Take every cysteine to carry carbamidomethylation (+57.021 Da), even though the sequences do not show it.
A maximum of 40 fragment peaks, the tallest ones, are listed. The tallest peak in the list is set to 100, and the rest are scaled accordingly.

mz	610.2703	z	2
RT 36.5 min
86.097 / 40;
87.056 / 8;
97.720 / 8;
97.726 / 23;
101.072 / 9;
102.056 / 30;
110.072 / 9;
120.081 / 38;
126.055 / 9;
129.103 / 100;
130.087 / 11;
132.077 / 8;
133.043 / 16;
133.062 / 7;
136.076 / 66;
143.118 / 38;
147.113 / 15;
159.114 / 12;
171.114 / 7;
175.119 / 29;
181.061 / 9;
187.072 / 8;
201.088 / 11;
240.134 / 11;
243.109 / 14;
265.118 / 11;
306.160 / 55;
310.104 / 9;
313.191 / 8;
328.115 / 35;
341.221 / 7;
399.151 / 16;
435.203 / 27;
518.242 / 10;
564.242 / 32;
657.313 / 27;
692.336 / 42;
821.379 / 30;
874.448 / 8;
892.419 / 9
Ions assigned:
y1 +R	175.119
y2 +M	306.160
y3 +E	435.203
y4 +E	564.242
y5 +K	692.336
y6 +E	821.379
y7 +A	892.419
b3 +[Gln->pyro-Glu]-QSE	328.115
b4 +A	399.151
b2-H2O	181.061
b3-H2O	310.104
Q immonium	101.072
E immonium	102.056
Interpretation: [Gln->pyro-Glu]-QSEAEKEEMR (confidence 0.99)
Bond coverage: 7 of 9 | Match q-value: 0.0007 | Species: Nematostella vectensis | Measured neutral mass: 1218.526 Da | Order not fixed by the main ion series: Q1-E3

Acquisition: Species of origin: Nematostella vectensis. Three female polyps per tube frozen in liquid nitrogen, lysed in 8 M urea/400 mM ammonium bicarbonate, centrifuged, BCA assay; 10 µg protein analysed by LC-MS/MS on Q Exactive Plus, label-free quantification, technical triplicates. Sample conditions: material: whole polyps (3 females pooled); strain: North Carolina population; treatment: control (20 °C, normal conditions). The proteins underwent trypsin digestion. Fragmentation = HCD.